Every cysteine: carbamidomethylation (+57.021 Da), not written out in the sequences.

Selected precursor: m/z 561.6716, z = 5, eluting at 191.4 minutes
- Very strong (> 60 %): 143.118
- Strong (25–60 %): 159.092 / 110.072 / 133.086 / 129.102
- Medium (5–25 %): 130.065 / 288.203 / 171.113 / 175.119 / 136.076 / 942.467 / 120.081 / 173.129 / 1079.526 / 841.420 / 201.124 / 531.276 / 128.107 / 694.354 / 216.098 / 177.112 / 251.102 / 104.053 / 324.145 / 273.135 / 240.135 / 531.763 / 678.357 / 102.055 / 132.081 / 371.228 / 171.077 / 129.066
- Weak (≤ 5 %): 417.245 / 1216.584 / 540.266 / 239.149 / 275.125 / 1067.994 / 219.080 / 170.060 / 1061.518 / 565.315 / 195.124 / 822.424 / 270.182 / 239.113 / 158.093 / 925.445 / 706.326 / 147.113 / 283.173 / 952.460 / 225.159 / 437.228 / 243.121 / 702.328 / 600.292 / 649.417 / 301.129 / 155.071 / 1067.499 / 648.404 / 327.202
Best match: [Carbamyl]-IITNWDDMEKIWHHTFYNELR
Reliability: 99%
Modified residues: carbamylation on the N-terminus
Chemical formula: C128H182N34O36S
Calculated mass: 2803.3177 Da
Precursor error: +1.4 ppm
Intensity explained: 50%
Cleavages seen: 13 of 20
Measured neutral mass: 2803.322 Da
Ions assigned: immonium W at 159.092 | immonium H at 110.072 | a1 at 129.102 | y2 at 288.203 | y1 at 175.119 | immonium Y at 136.076 | y7 at 942.467 | immonium F at 120.081 | y8 at 1079.526 | y6 at 841.420 | y5 at 694.354 | internal TN at 216.098 | immonium M at 104.053 | internal WH at 324.145 | internal NW-CO at 273.135 | immonium E at 102.055 | b3 at 371.228 | y3 at 417.245 | y9 at 1216.584 | y8^2 at 540.266 | internal HH at 275.125 | y16^2 M+1 at 1067.994 | y8-H2O at 1061.518 | y12^2 at 822.424 | b2 at 270.182 | internal HT at 239.113 | y1-NH3 at 158.093 | y7-NH3 at 925.445 | y14^2 at 952.460 | internal IWH at 437.228 | internal NW at 301.129 | y16^2 at 1067.499

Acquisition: The origin of the sample is Homo sapiens. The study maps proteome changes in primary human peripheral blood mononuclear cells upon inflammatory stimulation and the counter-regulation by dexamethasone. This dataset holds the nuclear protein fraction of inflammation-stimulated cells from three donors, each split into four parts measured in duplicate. Sample conditions: material: peripheral blood mononuclear cells; treatment: inflammatory stimulation; extract: nuclear proteins; method: Q Exactive LC-MS/MS. The peptide ions were fragmented by HCD.